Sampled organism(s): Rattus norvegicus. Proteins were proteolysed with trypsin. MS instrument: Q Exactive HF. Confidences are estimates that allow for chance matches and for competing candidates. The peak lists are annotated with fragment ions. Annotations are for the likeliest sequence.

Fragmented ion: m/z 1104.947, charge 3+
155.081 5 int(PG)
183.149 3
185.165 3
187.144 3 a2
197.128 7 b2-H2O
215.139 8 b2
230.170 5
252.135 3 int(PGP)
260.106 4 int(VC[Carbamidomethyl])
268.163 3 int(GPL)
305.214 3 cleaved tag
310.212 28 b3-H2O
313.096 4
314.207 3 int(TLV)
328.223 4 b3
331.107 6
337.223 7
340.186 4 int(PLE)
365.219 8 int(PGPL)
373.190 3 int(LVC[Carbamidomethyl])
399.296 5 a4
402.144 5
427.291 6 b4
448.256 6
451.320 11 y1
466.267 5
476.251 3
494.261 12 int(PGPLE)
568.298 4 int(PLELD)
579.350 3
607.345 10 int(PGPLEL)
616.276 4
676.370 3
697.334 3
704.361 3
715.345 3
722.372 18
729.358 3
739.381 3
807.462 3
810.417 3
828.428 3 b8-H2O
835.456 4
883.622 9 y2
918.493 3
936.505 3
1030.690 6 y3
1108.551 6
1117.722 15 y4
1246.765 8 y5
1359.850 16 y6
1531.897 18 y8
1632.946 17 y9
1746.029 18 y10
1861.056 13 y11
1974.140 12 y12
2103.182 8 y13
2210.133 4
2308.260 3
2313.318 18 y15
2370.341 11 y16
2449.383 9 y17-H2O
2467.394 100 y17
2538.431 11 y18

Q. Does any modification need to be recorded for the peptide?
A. Yes, carbamidomethylation on C5, a TMTpro tag on K24 and a TMTpro tag on K25.

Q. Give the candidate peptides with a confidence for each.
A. LTLVC[Carbamidomethyl]STAPGPLELDLTGDLESFK[TMTpro]K[TMTpro]
ID confidence: 99%

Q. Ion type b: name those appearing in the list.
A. b2, b3 and b4.

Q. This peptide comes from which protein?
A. Rho GDP-dissociation inhibitor 1 (Arhgdia, Q5XI73), residues 75 to 99.

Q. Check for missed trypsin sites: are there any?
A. Yes, 1: after K24.

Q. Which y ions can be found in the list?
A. y1, y2, y3, y4, y5, y6, y8, y9, y10, y11, y12, y13, y15, y16, y17 and y18.